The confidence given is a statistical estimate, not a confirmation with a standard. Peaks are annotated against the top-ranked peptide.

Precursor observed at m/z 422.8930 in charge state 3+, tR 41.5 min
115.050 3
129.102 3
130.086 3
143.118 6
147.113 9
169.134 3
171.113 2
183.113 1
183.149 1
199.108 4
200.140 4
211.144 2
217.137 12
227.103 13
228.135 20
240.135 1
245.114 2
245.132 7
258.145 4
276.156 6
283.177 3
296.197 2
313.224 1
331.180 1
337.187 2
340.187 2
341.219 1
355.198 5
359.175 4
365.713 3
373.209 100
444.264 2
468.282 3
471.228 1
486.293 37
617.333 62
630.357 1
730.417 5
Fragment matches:
b(2)	199.108
a(2)	171.113
Proposed sequence: TPLMEAVVHNR 45%; else KENTPRQHEK 5%
Measured neutral mass: 1265.657 Da
Likely also present: GGIMLPEK (2+), giving b(2) 115.050, y(1) 147.113, b(3) 228.135, y(2) 276.156, b(4) 359.175, y(3) 373.209, y(4) 486.293, y(5) 617.333, y(6) 730.417

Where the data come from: The analysed material came from Cricetulus griseus. A non-antibody-producing CHO-K1GS cell line was grown in shake flasks to compare the proteome of exponential and stationary growth phases. Cells were harvested at 96 h (exponential, n = 4 flasks) and at 168 h (stationary, n = 4 flasks) after seeding. Experimental condition: strain: CHO-K1GS (non-antibody producing); material: cell pellet; medium: CD FortiCHO with 4 mM L-glutamine; treatment: cycloheximide before harvest; dose: 100 µg/ml for 5 min; time: 96 h (exponential phase). Enzymatic digestion was performed using trypsin. Peptides were fragmented with HCD and the spectra were recorded on Orbitrap Eclipse.